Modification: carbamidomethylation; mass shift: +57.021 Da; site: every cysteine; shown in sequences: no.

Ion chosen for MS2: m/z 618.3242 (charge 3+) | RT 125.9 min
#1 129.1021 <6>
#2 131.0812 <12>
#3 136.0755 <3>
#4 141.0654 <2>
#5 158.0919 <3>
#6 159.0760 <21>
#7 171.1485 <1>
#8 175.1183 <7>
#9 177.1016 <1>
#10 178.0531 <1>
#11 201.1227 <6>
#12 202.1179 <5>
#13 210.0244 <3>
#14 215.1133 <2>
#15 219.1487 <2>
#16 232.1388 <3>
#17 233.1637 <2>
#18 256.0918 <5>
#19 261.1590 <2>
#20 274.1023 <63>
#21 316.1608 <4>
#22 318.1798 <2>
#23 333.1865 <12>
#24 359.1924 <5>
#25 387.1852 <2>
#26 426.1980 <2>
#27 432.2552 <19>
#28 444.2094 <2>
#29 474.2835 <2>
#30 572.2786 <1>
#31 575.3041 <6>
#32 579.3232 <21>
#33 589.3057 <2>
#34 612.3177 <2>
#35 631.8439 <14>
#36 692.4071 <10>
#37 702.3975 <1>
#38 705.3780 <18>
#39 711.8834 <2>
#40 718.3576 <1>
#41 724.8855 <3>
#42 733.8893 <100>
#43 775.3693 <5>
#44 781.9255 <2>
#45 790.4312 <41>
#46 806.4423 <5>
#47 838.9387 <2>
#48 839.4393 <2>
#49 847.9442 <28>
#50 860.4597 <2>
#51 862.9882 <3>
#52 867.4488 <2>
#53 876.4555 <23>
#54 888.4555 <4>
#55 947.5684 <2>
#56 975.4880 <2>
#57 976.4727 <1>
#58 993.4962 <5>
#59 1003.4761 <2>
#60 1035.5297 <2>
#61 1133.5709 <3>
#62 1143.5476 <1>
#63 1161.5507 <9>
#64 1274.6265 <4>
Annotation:
mz,ion
175.1183,y1 +R
232.1388,y2 +G
333.1865,y3 +T
432.2552,y4 +V
579.3232,y5 +F
692.4071,y6 +L
993.4962,y9 +DGE
575.3041,y10++ +R
631.8439,y11++ +L
705.3780,y12++ +F
733.8893,y13++ +G
790.4312,y14++ +L
847.9442,y15++ +D
876.4555,y16++ +G
159.0760,b2 +TG
274.1023,b3 +D
387.1852,b4 +L
444.2094,b5 +G
860.4597,b8 +FLR
975.4880,b9 +D
1161.5507,b11 +GE
1274.6265,b12 +L
158.0919,y1-NH3
215.1133,y2-NH3
316.1608,y3-NH3
976.4727,y9-NH3
724.8855,y13-H2O++
838.9387,y15-H2O++
867.4488,y16-H2O++
141.0654,b2-H2O
256.0918,b3-H2O
426.1980,b5-H2O
1143.5476,b11-H2O
572.2786,b11-H2O++
131.0812,a2
359.1924,a4
612.3177,p-H2O+++
201.1227,int. VT
233.1637,int. FL-CO
261.1590,int. FL
318.1798,int. LGF
474.2835,int. GFLR
839.4393,y15-H2O++ M+1
Best match: TGDLGFLRDGELFVTGR (confidence 0.99)
Chemical formula: C82H129N23O26; Calculated monoisotopic mass: 1851.9479 Da; Precursor mass error: +1.5 ppm; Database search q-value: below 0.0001; Source protein: PvdL (pvdL, Q9I157); Neutral mass: 1851.951 Da; Residues the ladder does not order: G10-E11

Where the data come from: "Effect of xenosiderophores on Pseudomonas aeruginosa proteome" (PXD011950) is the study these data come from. Sample organism: Pseudomonas aeruginosa PAO1. Cells lysed by sonication; protein precipitated with ammonium acetate in methanol, reduced, alkylated and digested with trypsin; nanoLC-MS/MS on an EASY-nLC 1000 with a Q Exactive Plus, label-free shotgun proteomics. Sample details: strain: PAO1; material: cell lysate; medium: iron-starvation medium. Proteolytic enzyme: trypsin.